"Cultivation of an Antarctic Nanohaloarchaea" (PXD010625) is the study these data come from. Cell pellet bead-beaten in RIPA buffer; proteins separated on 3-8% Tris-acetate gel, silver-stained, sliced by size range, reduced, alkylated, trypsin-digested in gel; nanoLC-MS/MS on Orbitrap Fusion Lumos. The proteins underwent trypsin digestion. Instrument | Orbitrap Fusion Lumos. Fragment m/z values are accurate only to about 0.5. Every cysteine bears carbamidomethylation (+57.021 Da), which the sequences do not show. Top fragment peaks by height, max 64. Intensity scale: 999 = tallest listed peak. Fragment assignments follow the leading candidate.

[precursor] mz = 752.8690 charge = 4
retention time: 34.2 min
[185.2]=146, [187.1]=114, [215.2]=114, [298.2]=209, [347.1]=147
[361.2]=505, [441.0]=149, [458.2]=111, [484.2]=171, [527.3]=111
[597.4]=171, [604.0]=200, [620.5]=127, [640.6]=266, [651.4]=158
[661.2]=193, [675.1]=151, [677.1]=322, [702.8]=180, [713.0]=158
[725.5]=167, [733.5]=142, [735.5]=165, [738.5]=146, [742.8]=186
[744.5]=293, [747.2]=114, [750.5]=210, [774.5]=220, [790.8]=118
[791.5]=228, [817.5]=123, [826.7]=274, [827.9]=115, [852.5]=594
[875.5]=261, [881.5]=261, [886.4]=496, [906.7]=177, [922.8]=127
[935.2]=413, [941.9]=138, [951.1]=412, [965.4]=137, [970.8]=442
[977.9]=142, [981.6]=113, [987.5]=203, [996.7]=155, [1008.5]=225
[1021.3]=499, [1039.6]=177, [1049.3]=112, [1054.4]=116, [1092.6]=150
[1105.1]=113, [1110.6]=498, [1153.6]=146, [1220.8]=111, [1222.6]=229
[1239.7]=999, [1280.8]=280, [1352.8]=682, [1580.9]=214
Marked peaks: 347.1 = y3, 484.2 = y4, 597.4 = y5, 744.5 = y6, 881.5 = y7, 996.7 = y8, 527.3 = y9^2+, 1110.6 = y10, 1280.8 = y12, 922.8 = y18^2+, 185.2 = b2, 852.5 = b8, 1092.6 = y10-18, 735.5 = b7-18, 774.5 = b17-18^2+, 725.5 = a7
Hits:
1. LANPDLEVIAAGGDGDGYGIGGN(deam)HFIHTAR (high)
PTMs: deamidation on N23
Elemental formula: C131H198N38O44
Mass error: +1.5 ppm
Share of listed intensity explained: 25%
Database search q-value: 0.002
Measured neutral mass: 3007.447 Da